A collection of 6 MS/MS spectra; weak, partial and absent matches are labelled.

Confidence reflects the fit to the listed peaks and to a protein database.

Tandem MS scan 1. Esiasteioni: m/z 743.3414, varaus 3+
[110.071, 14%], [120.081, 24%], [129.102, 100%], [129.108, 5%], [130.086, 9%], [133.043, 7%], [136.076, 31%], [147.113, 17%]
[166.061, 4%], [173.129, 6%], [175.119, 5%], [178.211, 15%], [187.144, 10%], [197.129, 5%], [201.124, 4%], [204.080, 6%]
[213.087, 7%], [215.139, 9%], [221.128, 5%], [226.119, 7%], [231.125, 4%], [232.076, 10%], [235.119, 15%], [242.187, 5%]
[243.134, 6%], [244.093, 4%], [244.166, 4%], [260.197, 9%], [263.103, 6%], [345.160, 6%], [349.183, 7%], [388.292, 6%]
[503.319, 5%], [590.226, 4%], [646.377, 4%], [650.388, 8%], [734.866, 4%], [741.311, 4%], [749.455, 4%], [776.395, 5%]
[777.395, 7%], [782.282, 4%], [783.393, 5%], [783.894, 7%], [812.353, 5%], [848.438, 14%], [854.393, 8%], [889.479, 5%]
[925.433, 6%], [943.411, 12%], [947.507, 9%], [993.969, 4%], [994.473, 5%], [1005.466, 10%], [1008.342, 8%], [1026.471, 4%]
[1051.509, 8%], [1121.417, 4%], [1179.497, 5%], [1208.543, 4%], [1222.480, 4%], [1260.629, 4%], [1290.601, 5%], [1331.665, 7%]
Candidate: (ac)-HLY(ph)YILDT(ph)LM(ox)PFN(deam)KIK
Match confidence: 55%
Other contenders: (ac)-HLYY(ph)ILDT(ph)LM(ox)PFN(deam)KIK, probability 40%
These differ only in where the modification sits.
Ions assigned for the first candidate:
m/z 129.102: y1-18
m/z 136.076: imm(Y)
m/z 120.081: imm(F)
m/z 147.113: y1
m/z 110.071: imm(H)
m/z 260.197: y2
m/z 130.086: y1-17
m/z 650.388: y5
m/z 388.292: y3
m/z 242.187: y2-18
m/z 503.319: y4

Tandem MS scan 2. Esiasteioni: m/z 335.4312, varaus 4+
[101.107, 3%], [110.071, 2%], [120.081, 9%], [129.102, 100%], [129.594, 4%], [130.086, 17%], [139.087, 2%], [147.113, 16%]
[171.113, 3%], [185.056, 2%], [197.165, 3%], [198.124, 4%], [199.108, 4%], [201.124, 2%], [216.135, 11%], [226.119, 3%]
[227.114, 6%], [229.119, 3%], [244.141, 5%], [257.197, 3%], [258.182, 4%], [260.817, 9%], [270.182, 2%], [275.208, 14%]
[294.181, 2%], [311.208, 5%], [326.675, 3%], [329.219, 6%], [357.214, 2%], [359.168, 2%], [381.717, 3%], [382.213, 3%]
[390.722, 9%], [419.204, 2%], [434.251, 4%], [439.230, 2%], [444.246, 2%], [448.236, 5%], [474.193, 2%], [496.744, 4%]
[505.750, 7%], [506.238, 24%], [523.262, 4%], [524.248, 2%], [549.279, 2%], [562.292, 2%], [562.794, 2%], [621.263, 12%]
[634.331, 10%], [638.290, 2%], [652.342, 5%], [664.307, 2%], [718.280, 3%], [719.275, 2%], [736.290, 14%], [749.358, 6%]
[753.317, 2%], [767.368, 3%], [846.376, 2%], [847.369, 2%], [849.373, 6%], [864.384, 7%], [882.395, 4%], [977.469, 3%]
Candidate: no reliable match

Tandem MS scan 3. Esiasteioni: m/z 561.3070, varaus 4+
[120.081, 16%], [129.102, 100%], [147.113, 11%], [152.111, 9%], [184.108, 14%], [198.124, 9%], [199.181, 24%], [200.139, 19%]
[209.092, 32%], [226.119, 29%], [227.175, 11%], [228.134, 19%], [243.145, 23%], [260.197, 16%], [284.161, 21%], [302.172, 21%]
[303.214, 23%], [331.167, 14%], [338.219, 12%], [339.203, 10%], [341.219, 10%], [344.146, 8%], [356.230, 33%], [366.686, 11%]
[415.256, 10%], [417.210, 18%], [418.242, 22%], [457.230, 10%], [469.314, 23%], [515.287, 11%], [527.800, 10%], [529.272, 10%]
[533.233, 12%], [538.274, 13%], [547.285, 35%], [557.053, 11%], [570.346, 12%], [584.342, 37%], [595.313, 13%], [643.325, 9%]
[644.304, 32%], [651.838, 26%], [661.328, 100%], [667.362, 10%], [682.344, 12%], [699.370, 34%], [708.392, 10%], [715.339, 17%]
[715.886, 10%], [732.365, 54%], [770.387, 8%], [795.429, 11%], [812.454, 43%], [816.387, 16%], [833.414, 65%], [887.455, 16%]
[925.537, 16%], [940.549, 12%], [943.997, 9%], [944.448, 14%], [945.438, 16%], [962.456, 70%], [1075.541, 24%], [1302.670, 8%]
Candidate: unassigned

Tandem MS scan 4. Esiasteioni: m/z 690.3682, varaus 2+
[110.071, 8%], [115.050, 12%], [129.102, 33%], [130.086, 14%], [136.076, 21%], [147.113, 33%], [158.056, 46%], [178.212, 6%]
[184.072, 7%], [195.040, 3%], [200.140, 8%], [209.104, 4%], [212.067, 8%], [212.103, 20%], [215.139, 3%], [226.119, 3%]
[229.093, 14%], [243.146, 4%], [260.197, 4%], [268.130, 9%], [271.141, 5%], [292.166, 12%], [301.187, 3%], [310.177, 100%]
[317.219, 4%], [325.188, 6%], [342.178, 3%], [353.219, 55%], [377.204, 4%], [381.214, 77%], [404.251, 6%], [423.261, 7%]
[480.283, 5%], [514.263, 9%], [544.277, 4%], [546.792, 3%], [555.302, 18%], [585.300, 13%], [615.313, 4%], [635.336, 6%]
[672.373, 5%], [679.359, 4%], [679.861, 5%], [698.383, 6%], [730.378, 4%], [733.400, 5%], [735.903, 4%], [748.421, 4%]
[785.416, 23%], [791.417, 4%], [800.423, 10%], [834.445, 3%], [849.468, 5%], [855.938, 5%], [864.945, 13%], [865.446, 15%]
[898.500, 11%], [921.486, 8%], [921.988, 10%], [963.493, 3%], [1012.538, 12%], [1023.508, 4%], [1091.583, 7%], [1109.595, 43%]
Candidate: (ac)-NIPNISIAHTEK via the M+1 peak
Match confidence: 85%
Monoisotopic mass: 1377.7252 Da
Bond coverage: 9 of 11
Ions assigned:
m/z 1109.595: y10
m/z 129.102: y1-18
m/z 147.113: y1
m/z 785.416: y7
m/z 555.302: y10^2
m/z 130.086: y1-17
m/z 585.300: y5
m/z 1012.538: y9
m/z 898.500: y8
m/z 514.263: y4
m/z 110.071: imm(H)
m/z 1091.583: y10-18
m/z 698.383: y6
m/z 325.188: int IPN
m/z 377.204: y3
m/z 546.792: y10-17^2

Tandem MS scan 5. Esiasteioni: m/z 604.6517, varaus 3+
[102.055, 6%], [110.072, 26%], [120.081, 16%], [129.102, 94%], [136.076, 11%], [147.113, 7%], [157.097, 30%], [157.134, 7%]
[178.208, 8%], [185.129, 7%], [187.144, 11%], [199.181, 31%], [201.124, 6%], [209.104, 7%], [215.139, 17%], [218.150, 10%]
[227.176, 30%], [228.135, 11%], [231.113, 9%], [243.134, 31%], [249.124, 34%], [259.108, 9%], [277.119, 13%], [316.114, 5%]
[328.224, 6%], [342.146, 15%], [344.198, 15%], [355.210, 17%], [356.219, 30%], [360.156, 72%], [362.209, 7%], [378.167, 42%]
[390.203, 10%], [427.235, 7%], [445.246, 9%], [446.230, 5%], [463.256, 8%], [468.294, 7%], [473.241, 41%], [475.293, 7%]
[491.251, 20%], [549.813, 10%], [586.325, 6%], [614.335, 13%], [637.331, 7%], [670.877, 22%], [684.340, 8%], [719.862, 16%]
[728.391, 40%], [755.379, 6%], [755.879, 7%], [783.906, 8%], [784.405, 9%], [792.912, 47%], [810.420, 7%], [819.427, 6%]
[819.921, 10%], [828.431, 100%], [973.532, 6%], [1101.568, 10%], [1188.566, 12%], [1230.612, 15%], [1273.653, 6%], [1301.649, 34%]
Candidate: (ac)-IAEDLENRFNVLHAK via the M+1 peak
Match confidence: 99%
Monoisotopic mass: 1809.9373 Da
Bond coverage: 10 of 14
Ions assigned:
m/z 828.431: y14^2
m/z 129.102: y1-18
m/z 792.912: y13^2
m/z 728.391: y12^2
m/z 110.072: imm(H)
m/z 670.877: y11^2
m/z 355.210: y3
m/z 120.081: imm(F)
m/z 614.335: y10^2
m/z 819.921: y14-17^2
m/z 218.150: y2
m/z 549.813: y9^2
m/z 784.405: y13-17^2
m/z 783.906: y13-18^2
m/z 468.294: y4
m/z 147.113: y1
m/z 819.427: y14-18^2
m/z 201.124: y2-17
m/z 102.055: imm(E)
m/z 316.114: int AED

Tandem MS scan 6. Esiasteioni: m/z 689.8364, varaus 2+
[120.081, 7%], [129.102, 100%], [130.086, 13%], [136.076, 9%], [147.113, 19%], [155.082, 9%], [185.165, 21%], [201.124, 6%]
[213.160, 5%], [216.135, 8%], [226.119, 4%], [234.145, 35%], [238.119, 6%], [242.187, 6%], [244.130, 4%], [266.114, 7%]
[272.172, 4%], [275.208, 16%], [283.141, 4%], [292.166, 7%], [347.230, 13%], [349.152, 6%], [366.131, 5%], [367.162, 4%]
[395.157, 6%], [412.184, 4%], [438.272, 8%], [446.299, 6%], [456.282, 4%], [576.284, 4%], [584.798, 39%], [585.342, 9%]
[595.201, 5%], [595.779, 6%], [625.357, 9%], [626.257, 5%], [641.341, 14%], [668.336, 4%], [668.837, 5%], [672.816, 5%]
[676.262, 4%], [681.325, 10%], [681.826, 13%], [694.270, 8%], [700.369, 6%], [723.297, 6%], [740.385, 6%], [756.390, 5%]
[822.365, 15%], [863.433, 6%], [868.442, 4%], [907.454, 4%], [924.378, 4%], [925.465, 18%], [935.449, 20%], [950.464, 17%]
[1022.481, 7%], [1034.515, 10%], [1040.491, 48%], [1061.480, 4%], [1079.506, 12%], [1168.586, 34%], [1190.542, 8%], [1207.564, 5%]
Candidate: unidentified

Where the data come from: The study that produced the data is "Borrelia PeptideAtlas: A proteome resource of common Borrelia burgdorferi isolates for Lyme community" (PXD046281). The sample is from Borreliella burgdorferi. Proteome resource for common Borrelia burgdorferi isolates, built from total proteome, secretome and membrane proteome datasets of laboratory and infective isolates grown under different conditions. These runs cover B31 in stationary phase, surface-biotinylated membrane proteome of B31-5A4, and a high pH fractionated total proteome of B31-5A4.